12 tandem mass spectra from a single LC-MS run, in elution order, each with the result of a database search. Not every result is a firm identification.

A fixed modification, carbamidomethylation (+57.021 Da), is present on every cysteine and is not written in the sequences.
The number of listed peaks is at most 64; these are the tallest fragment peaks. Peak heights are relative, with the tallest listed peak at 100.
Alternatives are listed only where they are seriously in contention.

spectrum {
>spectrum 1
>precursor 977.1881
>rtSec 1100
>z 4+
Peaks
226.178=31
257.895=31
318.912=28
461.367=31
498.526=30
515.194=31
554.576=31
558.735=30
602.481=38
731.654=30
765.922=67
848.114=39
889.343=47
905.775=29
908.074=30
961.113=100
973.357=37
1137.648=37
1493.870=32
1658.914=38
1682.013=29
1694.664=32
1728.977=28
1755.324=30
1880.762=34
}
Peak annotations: none made
Interpretation: no confident match
Observed mass: 3904.723 Da

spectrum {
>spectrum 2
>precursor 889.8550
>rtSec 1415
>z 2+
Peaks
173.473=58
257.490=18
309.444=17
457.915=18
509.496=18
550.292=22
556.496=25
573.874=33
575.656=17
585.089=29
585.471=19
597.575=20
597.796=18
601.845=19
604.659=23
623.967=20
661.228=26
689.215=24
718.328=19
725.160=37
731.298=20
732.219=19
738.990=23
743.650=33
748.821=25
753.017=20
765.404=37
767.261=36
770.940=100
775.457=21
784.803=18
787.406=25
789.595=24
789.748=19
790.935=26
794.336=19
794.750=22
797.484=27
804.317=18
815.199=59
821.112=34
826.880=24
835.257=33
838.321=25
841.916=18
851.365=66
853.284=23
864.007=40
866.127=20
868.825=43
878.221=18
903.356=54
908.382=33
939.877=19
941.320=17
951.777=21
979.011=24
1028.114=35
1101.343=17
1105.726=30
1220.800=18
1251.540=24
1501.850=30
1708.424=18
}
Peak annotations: none made
Interpretation: unknown
Observed mass: 1777.695 Da

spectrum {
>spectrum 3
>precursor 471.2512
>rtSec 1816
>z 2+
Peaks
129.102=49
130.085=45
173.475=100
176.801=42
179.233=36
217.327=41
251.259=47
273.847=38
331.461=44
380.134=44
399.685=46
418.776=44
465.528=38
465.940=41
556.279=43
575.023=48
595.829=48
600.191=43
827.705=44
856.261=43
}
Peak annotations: none made
Interpretation: no confident match
Observed mass: 940.488 Da

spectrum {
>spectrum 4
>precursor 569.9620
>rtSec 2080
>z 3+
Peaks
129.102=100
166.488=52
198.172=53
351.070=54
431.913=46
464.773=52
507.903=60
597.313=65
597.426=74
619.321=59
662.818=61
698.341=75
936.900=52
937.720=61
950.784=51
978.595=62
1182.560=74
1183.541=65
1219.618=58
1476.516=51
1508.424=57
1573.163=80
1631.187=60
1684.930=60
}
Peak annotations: none made
Interpretation: not identified
Observed mass: 1706.864 Da

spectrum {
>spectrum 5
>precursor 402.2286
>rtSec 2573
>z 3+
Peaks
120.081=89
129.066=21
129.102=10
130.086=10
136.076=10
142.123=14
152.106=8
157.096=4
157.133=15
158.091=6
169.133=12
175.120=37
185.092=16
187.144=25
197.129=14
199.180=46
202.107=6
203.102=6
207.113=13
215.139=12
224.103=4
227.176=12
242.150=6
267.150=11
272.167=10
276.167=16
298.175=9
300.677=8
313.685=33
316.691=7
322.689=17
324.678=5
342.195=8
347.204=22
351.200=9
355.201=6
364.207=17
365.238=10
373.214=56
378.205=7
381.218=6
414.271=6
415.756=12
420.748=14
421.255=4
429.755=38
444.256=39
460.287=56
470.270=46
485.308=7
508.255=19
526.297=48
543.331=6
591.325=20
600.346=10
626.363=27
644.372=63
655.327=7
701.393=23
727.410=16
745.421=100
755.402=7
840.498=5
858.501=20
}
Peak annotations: none made
Interpretation: no peptide assigned
Observed mass: 1203.664 Da

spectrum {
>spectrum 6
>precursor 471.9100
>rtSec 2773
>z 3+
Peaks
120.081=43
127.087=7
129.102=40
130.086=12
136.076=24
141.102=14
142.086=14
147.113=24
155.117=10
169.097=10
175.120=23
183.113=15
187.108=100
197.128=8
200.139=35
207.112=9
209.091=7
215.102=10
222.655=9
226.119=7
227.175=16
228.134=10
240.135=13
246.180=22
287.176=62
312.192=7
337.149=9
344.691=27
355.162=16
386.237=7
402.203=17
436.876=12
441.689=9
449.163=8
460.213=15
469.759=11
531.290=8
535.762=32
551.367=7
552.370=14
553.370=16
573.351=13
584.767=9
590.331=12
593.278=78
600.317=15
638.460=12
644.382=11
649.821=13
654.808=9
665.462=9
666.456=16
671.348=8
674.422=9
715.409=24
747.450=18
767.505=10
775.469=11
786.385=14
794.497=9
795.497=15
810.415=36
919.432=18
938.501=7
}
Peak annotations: none made
Interpretation: unassigned
Observed mass: 1412.708 Da

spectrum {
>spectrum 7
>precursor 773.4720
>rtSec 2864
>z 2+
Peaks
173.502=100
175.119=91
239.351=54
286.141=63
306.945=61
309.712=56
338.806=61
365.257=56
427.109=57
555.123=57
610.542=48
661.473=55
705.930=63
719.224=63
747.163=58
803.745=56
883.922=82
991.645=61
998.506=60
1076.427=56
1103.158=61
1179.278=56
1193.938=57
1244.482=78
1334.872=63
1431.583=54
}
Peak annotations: none made
Interpretation: none found
Observed mass: 1544.929 Da

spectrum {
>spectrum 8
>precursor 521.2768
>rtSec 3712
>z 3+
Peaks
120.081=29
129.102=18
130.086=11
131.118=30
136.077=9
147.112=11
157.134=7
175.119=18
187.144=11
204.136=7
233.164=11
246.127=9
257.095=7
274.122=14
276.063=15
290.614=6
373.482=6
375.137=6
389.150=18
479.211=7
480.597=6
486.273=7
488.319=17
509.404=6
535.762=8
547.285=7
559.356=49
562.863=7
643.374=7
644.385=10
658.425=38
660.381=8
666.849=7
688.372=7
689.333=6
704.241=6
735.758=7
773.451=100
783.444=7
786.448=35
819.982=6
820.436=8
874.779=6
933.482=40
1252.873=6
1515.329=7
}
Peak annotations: 175.119 [y1], 488.319 [y4], 559.356 [y5], 658.425 [y6], 773.451 [y7], 933.482 [y8], 389.150 [internal LCD]
Interpretation: (ac)-M(ox)AVRLCDVASLLR
Confidence: 0.90
Could also be: none
PTMs: acetylation on the N-terminus and oxidation on M1; Chemical formula: C65H116N20O20S2; Share of listed intensity explained: 42%; Observed mass: 1560.809 Da

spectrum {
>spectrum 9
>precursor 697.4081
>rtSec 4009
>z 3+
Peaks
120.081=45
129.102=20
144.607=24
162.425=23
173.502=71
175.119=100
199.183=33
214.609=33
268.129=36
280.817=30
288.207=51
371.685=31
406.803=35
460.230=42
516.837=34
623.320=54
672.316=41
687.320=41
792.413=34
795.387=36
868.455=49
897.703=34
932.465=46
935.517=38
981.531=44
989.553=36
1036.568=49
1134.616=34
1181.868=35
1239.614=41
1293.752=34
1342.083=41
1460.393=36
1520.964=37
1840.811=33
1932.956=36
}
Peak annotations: none made
Interpretation: not identified
Observed mass: 2089.202 Da

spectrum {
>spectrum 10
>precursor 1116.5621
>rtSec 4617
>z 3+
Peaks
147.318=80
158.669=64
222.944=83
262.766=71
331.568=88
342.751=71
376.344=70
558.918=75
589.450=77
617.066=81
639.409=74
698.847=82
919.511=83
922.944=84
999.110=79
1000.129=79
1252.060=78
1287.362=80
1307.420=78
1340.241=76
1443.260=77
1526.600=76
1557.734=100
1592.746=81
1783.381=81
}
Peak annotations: none made
Interpretation: unidentified
Observed mass: 3346.664 Da

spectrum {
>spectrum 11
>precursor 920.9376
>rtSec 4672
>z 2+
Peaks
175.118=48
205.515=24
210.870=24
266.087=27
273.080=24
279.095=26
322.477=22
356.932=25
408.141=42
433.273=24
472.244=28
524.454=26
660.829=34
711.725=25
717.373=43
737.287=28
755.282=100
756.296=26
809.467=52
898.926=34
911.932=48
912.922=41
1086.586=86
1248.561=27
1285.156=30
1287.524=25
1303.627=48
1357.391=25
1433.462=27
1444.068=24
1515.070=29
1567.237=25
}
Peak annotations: none made
Interpretation: unassigned
Observed mass: 1839.861 Da

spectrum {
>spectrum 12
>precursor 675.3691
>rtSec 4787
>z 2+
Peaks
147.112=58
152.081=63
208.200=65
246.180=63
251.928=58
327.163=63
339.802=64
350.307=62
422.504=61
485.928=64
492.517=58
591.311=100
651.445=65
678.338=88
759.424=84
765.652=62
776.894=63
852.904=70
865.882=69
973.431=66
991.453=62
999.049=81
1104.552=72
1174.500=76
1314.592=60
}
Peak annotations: 147.112 [y1], 246.180 [y2], 759.424 [y7], 591.311 [b5], 1104.552 [b10]
Interpretation: KYEVADVGIEVK
Confidence: 0.50
Could also be: none
Observed mass: 1348.724 Da

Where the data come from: Taxon: Mus musculus. Recorded for this sample: strain: CD-1 IGS. Digestion: trypsin. Recorded on Orbitrap Fusion.